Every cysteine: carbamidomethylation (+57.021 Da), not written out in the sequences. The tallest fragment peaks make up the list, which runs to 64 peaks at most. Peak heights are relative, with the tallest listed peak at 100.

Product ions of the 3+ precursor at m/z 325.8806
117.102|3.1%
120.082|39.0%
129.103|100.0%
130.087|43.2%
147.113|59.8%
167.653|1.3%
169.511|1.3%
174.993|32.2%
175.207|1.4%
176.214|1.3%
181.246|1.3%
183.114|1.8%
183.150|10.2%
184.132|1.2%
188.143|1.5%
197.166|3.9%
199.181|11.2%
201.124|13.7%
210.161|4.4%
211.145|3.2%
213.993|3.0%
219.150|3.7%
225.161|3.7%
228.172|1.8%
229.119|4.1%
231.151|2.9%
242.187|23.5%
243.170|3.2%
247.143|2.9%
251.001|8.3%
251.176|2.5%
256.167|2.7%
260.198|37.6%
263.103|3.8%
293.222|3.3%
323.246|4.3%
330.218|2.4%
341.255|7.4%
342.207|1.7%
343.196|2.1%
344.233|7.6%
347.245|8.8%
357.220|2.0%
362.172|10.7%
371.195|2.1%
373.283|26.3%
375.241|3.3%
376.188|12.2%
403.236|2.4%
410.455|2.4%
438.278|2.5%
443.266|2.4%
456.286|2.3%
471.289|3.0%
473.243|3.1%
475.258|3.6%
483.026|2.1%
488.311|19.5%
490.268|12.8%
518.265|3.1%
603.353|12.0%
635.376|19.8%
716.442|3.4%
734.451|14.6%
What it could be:
1. LKVFDLLK (99%)
PTMs: none
Protein match: Probable bifunctional dTTP/UTP pyrophosphatase/methyltransferase protein (ASMTL, O95671)
Residues: 307-314
Measured neutral mass: 974.620 Da
Stretches of unproven order: L1-K2
Identified fragments: Imm-F = 120.082, y1-H2O = 129.103, y1-NH3 = 130.087, y1 = 147.113, int(DL-CO) = 201.124, int(VF-CO) = 219.150, b2-NH3 = 225.161, int(KV) = 228.172, int(DL) = 229.119, b2 = 242.187, y2-NH3 = 243.170, int(VF) = 247.143, y2 = 260.198, int(FD) = 263.103, b3-H2O = 323.246, b3 = 341.255, int(DLL) = 342.207, int(VFD) = 362.172, y3 = 373.283, int(KVF) = 375.241, int(FDL) = 376.188, int(VFDL) = 475.258, y4 = 488.311, int(KVFD) = 490.268, b5 = 603.353, y5 = 635.376, b6 = 716.442, y6 = 734.451

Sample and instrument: The specimen is from Homo sapiens. Proteolysis: trypsin. The experiment used HCD for fragmentation.